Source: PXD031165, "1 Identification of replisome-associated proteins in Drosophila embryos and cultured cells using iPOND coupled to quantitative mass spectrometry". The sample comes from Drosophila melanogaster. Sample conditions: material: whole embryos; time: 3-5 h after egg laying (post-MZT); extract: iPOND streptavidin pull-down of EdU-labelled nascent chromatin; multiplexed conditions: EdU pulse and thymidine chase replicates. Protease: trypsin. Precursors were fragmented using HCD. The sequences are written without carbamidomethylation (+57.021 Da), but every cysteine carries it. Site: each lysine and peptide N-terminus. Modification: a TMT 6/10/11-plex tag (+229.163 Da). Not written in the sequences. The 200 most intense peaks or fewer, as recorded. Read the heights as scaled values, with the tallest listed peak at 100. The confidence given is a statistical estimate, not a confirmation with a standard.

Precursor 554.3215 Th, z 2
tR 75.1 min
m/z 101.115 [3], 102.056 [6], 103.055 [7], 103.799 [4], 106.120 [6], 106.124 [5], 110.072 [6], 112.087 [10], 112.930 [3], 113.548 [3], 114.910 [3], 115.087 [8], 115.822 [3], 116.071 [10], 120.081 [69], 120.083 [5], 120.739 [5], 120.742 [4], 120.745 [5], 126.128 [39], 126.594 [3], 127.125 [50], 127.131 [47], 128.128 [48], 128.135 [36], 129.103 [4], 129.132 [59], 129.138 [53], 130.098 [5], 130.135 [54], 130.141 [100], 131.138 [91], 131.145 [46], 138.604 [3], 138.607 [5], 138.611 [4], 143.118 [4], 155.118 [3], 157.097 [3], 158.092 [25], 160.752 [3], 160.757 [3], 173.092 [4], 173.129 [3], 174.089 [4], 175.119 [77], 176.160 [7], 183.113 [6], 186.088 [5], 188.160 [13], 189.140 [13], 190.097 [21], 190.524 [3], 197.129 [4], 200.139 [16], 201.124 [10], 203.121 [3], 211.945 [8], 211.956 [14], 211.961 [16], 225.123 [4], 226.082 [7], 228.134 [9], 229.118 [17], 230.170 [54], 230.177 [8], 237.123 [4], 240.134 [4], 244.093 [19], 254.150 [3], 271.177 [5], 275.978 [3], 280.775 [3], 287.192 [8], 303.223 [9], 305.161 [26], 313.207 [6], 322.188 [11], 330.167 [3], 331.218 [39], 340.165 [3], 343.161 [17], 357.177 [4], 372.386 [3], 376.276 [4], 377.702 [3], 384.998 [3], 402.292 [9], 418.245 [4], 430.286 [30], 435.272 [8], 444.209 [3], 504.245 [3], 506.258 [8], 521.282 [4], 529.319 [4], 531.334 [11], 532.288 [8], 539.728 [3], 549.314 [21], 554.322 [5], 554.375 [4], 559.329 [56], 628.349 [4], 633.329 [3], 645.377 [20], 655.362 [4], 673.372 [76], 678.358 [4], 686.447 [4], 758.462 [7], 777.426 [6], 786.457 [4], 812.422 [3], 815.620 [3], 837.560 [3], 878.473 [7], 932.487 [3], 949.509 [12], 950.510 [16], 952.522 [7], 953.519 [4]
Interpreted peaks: 175.119 -> y_1, 322.188 -> y_2, 435.272 -> y_3, 549.314 -> y_4, 678.358 -> y_5, 777.426 -> y_6, 331.218 -> b_1, 430.286 -> b_2, 559.329 -> b_3, 673.372 -> b_4, 786.457 -> b_5, 158.092 -> y_1-NH3, 305.161 -> y_2-NH3, 418.245 -> y_3-NH3, 532.288 -> y_4-NH3, 655.362 -> b_4-H2O, 303.223 -> a_1, 402.292 -> a_2, 531.334 -> a_3, 645.377 -> a_4, 758.462 -> a_5, 554.322 -> prec++, 200.139 -> int(NI-CO), 201.124 -> int(VE-CO), 226.082 -> int(EN-H2O), 228.134 -> int(NI), 229.118 -> int(VE), 244.093 -> int(EN), 343.161 -> int(VEN), 357.177 -> int(ENI), 504.245 -> int(ENIF), 102.056 -> Imm-E, 112.087 -> Imm-R-NH3, 120.081 -> Imm-F, 230.170 -> intact tag, 126.128 -> reporter ion, 127.125 -> reporter ion, 127.131 -> reporter ion, 128.128 -> reporter ion, 128.135 -> reporter ion, 129.132 -> reporter ion, 129.138 -> reporter ion, 130.135 -> reporter ion, 130.141 -> reporter ion, 131.138 -> reporter ion, 131.145 -> reporter ion
Best hit: TVENIFR, confident
Modifications: only the fixed ones; Theoretical neutral mass: 1106.6287 Da; Precursor error: -0.2 ppm; Explained intensity: 77%; Bonds covered: 6 of 6; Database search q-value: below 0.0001; Source protein: Queuosine 5'-phosphate N-glycosylase/hydrolase (Dmel\CG9752, Q9W2I2); Stretches of unproven order: none